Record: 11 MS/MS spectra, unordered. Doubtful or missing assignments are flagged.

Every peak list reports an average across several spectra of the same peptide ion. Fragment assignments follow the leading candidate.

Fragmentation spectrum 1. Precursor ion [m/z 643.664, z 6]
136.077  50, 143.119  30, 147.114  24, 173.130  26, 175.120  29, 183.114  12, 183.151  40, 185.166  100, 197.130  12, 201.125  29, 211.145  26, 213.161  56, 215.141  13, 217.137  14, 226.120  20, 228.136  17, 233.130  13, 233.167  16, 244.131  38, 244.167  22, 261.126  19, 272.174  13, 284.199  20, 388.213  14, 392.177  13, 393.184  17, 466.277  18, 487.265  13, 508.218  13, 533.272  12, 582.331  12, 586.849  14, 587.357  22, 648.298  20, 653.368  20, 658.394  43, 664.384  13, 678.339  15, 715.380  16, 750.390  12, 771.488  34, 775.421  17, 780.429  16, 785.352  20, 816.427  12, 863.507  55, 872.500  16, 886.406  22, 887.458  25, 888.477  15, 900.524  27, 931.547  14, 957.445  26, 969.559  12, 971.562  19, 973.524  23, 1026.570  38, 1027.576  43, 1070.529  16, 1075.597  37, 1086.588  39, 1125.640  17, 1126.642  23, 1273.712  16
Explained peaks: y1 +R (175.120); y4 +ETQ (533.272); y5 +D (648.298); y6 +H (785.352); y6++ (393.184); y7 +T (886.406); y8 +A (957.445); y9 +L (1070.529); y12++ +GEV (678.339); b2 +VP (197.130)
Best match: VPSHADFQAQQGLADKPLIDKEIGEVLATHDETQR (0.90)
Formula: C167H266N48O57
Calculated monoisotopic mass: 3855.9391 Da
From protein: Nickel-binding periplasmic protein (nikA, P33590)
Species: Escherichia coli

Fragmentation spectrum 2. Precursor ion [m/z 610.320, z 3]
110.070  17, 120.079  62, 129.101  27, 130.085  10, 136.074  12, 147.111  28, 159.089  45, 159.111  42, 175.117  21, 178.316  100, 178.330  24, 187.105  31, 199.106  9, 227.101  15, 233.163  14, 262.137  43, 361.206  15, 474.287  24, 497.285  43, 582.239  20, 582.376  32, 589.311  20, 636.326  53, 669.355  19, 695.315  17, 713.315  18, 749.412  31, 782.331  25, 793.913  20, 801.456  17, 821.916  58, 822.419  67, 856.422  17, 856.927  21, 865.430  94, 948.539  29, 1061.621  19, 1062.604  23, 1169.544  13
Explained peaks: y1 +K (147.111); y2 +D (262.137); y3 +V (361.206); y4 +L (474.287); y5 +D (589.311); y7 +LV (801.456); y9 +LF (1061.621); y15++ (821.916); y16++ +S (865.430); b2 +VS (187.105); y1-H2O (129.101); y1-NH3 (130.085); y16-H2O++ (856.422); a2 (159.111); H immonium (110.070); F immonium (120.079); y15++ 13C (822.419); y16-H2O++ 13C (856.927)
Best match: VSGGTDNHLFLVDLVDK (0.99)
Formula: C81H129N21O27
Calculated monoisotopic mass: 1827.9367 Da
From protein: Serine hydroxymethyltransferase (glyA, P0A825)
Species: Escherichia coli

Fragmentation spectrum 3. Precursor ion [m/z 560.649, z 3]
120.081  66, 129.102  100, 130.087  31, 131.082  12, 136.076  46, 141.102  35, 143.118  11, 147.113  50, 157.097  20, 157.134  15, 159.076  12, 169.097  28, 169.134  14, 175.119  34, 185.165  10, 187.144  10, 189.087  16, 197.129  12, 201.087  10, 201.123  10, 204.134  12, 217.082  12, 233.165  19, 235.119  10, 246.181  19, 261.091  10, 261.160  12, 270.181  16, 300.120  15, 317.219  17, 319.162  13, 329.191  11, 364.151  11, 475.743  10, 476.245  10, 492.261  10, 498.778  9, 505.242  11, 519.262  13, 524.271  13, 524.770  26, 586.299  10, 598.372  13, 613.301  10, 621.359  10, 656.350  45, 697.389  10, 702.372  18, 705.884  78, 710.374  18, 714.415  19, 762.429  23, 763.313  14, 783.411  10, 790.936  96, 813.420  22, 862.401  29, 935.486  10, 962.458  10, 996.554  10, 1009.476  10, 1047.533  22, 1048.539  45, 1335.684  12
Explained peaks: y1 +K (147.113); y2 +V (246.181); y3 +A (317.219); y6 +TYE (710.374); y12++ (656.350); y13++ +V (705.884); y14++ +I (762.429); y15++ +G (790.936); b2 +VG (157.097); b3 +I (270.181); y1-NH3 (130.087); a2 (129.102); internal GT-CO (131.082); internal GT (159.076); internal EA (201.087); internal YEA (364.151); Y immonium (136.076)
Best match: VGIVSRSGTLTYEAVK (0.99)
Formula: C74H126N20O24
Calculated monoisotopic mass: 1678.9254 Da
From protein: Succinate--CoA ligase [ADP-forming] subunit alpha (sucD, P0AGE9)
Species: Escherichia coli

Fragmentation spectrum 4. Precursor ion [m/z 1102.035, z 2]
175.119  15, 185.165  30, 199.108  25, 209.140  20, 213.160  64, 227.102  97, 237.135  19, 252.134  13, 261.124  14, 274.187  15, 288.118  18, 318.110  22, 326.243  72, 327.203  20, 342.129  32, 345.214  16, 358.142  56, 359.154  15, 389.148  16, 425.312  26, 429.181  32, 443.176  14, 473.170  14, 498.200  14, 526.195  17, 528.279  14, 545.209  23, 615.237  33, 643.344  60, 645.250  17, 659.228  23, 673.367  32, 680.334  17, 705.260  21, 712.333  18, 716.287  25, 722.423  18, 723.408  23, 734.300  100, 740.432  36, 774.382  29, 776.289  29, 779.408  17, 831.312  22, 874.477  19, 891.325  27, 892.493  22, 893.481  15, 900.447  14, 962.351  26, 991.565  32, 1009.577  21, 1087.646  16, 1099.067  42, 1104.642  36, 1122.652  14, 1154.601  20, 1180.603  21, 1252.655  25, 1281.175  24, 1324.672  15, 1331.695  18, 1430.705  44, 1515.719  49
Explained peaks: y7 (734.300); b2 +VI (213.160); b3 +L (326.243); b4 +V (425.312); b7 +NSN (740.432); b11 (1122.652); y3-H2O (288.118); y4-H2O (359.154); y7-H2O (716.287); y8-H2O (831.312); b7-H2O (722.423); b7-NH3 (723.408); b10-H2O (991.565); b11-H2O (1104.642); a2 (185.165); internal MAD (318.110); internal LVN (327.203); internal DPE (342.129); internal PEM (358.142); internal MADA (389.148); internal PEMA (429.181); internal TDPE (443.176); internal DPEM (473.170); internal PEMADA (615.237)
Best match: VILVNSNPATIMTDPEMADAT (0.90)
Formula: C93H155N23O34S2
Calculated monoisotopic mass: 2202.0548 Da
From protein: Carbamoyl phosphate synthase large chain (carB, P00968)
Species: Escherichia coli

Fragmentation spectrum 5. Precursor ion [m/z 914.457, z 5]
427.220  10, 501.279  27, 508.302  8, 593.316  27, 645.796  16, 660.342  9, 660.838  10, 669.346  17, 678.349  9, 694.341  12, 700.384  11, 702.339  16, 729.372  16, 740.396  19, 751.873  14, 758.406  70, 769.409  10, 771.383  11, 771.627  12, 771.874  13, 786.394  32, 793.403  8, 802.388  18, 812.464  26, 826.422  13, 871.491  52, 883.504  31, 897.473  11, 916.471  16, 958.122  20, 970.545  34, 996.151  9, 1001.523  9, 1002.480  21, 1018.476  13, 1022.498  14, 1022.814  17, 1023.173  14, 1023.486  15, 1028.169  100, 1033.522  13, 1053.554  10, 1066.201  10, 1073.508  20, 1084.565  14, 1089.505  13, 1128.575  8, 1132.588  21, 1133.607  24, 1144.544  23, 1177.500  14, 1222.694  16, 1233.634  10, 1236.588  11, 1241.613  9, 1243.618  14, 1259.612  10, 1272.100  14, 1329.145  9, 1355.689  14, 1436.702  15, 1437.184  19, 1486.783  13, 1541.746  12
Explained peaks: y4 (508.302); y6 +FN (769.409); y7 +F (916.471); y8 +H (1053.554); y10 +GM (1241.613); y20++ (1236.588); y21++ +A (1272.100); y24++ +SEL (1436.702); y24+++ (958.122); y26++ +PI (1541.746); y26+++ (1028.169); y29+++ +STI (1128.575); b7 (812.464); b8 +A (883.504); b9 +S (970.545); b10 +N (1084.565); b11++ +T (593.316); b14 +STI (1486.783); b13-H2O (1355.689); b13-H2O++ (678.349); b22-H2O++ (1132.588); internal PISE (427.220); y24++ 13C (1437.184)
Best match: VRQDTVLASNTSTIPISELANALERPENFC(+57.02)GMHFFNPVHR (0.90)
Formula: C199H311N59O61S2
Calculated monoisotopic mass: 4567.2489 Da
From protein: Fatty acid oxidation complex subunit alpha (fadB, P21177)
Species: Escherichia coli

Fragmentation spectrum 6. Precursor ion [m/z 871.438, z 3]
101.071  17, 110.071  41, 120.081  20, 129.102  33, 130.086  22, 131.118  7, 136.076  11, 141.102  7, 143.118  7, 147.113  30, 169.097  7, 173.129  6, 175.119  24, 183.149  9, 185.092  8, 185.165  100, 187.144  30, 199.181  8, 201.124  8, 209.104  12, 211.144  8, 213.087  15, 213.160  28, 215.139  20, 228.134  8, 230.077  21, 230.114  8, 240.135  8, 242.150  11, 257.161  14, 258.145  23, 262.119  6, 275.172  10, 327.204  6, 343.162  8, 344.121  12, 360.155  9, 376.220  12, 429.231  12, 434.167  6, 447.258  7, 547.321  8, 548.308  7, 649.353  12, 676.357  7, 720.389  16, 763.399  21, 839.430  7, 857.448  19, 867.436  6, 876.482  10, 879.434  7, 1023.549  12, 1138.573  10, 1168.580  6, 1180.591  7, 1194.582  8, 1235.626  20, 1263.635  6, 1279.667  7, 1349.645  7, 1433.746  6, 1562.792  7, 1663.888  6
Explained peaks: y1 +K (147.113); y2 +Q (275.172); y3 +T (376.220); y4 +A (447.258); y5 +T (548.308); y6 +T (649.353); y7 +A (720.389); y8 +H (857.448); y8++ (429.231); b2 +VI (213.160); b3 +N (327.204); b11 (1194.582); y1-H2O (129.102); y1-NH3 (130.086); y2-H2O (257.161); y2-NH3 (258.145); y8-H2O (839.430); a2 (185.165); internal TV-CO (173.129); internal TV (201.124); internal HA (209.104); internal IN (228.134); internal TQ (230.114); internal NF (262.119); Q immonium (101.071); H immonium (110.071); F immonium (120.081)
Best match: VINDNFGIIEGLM(+15.99)TTVHATTATQK + a sodium ion in place of a proton (+21.982 Da) (site open) (0.90)
From protein: Glyceraldehyde-3-phosphate dehydrogenase A (gapA, P0A9B2)
Species: Escherichia coli

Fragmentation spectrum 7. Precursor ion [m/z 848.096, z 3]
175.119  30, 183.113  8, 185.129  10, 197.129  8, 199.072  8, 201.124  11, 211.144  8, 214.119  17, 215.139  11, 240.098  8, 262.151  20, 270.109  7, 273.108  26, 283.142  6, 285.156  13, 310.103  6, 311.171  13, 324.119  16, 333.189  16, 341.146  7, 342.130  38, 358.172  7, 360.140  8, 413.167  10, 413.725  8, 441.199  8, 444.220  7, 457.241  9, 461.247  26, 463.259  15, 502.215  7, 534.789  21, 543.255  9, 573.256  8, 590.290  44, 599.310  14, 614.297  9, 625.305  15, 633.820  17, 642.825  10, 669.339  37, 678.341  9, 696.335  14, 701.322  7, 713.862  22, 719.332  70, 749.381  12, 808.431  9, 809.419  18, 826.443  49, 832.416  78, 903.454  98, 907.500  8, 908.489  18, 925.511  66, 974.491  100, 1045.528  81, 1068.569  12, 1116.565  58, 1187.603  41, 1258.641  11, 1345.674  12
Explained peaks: y1 +R (175.119); y2 +S (262.151); y3 +A (333.189); y4 +Q (461.247); y5 +E (590.290); y6 +E (719.332); y7 +L (832.416); y8 +A (903.454); y9 +A (974.491); y10 +A (1045.528); y11 +A (1116.565); y12 +A (1187.603); y13 +A (1258.641); y14 +S (1345.674); b2 +VT (201.124); b4 +QQ (457.241); b8 (826.443); b9 +V (925.511); b10 +E(+14.02) (1068.569); y4-NH3 (444.220); y6-H2O (701.322); b2-H2O (183.113); b3-H2O (311.171); b7-NH3 (696.335); b8-H2O (808.431); b9-H2O (907.500); b9-NH3 (908.489); internal AL (185.129); internal AAA (214.119); internal E(+14.02)E (273.108); internal AAAA (285.156); internal E(+14.02)ES-H2O (342.130); internal TQQ (358.172); internal E(+14.02)ES (360.140)
Best match: VTQQNAALVE(+14.02)ESAAAAAALEEQASR (0.90); or VTQQNAALVEE(+14.02)SAAAAAALEEQASR (0.05)
Formula: C105H176N32O41
Calculated monoisotopic mass: 2541.2671 Da
From protein: Methyl-accepting chemotaxis protein I (tsr, P02942)
Species: Escherichia coli

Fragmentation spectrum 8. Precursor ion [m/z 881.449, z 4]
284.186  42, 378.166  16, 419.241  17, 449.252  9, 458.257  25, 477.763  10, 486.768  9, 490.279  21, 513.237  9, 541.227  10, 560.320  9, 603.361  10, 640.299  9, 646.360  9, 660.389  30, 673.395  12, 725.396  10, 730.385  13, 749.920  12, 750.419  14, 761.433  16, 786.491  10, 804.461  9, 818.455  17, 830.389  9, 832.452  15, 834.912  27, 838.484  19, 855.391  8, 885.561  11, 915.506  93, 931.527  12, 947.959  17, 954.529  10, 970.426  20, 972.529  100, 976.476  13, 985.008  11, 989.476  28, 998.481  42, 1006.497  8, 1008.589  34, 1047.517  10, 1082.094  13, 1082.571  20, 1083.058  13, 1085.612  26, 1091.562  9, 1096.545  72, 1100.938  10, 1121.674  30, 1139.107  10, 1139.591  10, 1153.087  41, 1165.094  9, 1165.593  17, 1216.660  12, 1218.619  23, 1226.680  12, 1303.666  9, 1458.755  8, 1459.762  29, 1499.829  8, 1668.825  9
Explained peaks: y3 +PFR (419.241); y4 +A (490.279); y5 +I (603.361); y6 +G (660.389); y7 +T (761.433); y8 +G (818.455); y9 +P (915.506); y9++ (458.257); y10 +G (972.529); y10++ (486.768); y11 +I (1085.612); y12 +M (1216.660); y9-H2O++ (449.252); y10-H2O++ (477.763)
Best match: VFIEHN(+0.98)DN(+0.98)FRLPAN(+0.98)PETPVIMIGPGTGIAPFR (0.85); or other (0.15)
Formula: C161H244N40O47S
Calculated monoisotopic mass: 3521.7653 Da
From protein: Sulfite reductase [NADPH] flavoprotein alpha-component (cysJ, P38038)
Species: Escherichia coli

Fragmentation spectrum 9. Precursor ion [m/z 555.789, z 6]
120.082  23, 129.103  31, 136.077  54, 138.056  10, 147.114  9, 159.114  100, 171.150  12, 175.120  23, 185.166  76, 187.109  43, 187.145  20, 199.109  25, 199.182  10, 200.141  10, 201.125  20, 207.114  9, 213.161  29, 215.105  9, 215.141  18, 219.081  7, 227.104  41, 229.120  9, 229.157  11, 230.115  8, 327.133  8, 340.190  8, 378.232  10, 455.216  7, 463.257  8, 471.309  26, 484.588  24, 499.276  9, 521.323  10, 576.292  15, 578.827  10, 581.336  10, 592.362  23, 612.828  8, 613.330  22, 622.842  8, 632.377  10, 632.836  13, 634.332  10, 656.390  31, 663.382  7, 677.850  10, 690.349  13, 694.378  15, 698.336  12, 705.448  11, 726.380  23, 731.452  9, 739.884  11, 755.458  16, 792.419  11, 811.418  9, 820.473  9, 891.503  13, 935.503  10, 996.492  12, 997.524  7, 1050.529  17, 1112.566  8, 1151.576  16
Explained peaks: y1 +R (175.120); y4 +PAK (471.309); y6 +GQ (656.390); y7 +V (755.458); y7++ (378.232); b2 +VL (213.161); a2 (185.166); Y immonium (136.077)
Best match: VLENAEGDRTTPSIIAYTQDGETLVGQPAKR (0.60); or other (0.40)

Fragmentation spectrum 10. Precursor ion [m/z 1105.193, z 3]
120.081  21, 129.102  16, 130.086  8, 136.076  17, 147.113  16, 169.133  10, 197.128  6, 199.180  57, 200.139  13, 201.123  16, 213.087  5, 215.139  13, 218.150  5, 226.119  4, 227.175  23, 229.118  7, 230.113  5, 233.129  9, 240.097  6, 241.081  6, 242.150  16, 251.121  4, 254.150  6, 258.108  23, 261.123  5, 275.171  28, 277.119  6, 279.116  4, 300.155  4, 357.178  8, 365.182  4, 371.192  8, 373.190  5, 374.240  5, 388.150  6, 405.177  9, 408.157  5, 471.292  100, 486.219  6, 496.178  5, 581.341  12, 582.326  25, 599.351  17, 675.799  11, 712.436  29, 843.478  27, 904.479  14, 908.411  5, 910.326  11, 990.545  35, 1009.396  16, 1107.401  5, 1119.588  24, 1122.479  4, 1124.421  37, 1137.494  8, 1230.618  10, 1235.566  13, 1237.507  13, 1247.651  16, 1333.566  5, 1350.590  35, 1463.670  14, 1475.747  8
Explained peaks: y1 +K (147.113); y2 +A (218.150); y3 +G (275.171); y4 +V (374.240); y5 +P (471.292); y6 +Q (599.351); y7 +I (712.436); y8 +M (843.478); y9 +F (990.545); y10 +E (1119.588); y11 +Q (1247.651); y13 +DI (1475.747); b2 +VP (197.128); y1-H2O (129.102); y1-NH3 (130.086); y2-H2O (200.139); y2-NH3 (201.123); y6-NH3 (582.326); y11-NH3 (1230.618); a2 (169.133); internal II-CO (199.180); internal QP (226.119); internal II (227.175); internal DI (229.118); internal QE-CO (230.113); internal QE-H2O (240.097); internal IQ (242.150); internal FM-CO (251.121); internal PVG (254.150); internal QE (258.108); internal EF (277.119); internal FM (279.116); internal DIQ (357.178); internal IQE (371.192); internal MIQ (373.190); internal QEF (405.177); internal EFM (408.157); internal DIQE (486.219); F immonium (120.081)
Best match: VPM(+15.99)M(+15.99)NIINGGEHADNNVDIQEFMIQPVGAK (0.90)
Formula: C141H225N39O47S3
Calculated monoisotopic mass: 3312.5577 Da
From protein: Enolase (eno, P0A6P9)
Species: Escherichia coli

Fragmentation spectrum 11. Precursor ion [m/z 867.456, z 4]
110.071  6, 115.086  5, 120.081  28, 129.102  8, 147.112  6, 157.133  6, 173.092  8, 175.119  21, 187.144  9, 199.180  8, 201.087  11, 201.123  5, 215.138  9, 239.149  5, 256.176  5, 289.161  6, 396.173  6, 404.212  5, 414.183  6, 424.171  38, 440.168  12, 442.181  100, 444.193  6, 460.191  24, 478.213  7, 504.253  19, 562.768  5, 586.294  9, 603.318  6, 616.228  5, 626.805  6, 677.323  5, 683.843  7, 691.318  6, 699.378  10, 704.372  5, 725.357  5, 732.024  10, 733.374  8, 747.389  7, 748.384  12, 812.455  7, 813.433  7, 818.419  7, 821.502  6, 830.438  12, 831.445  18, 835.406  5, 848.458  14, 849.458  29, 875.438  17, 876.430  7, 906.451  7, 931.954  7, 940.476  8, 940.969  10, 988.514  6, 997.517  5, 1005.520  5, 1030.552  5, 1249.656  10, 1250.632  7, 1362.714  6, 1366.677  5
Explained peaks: y1 +R (175.119); y6 (504.253); y7 +V (603.318); y8 +T (704.372); y9 +N (818.419); y10 +G (875.438); y11 +L (988.514); y14 +GGF (1249.656); y15 +L (1362.714); b2 +VR (256.176); b7 (821.502); b12++ (626.805); y7-NH3 (586.294); b2-NH3 (239.149); b2-NH3++ (120.081); b14-NH3++ (725.357); y10 13C (876.430)
Best match: VRPVQIQGGDDSN(+0.98)VIGAIGGAVLGGFLGNTVGGGTGR (0.75); or VRPVQIQGGDDSNVIGAIGGAVLGGFLGN(+0.98)TVGGGTGR (0.15)
From protein: Outer membrane lipoprotein SlyB (slyB, P0A905)
Species: Escherichia coli

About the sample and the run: The analysed material came from Escherichia coli. MS2 fragmentation method: HCD.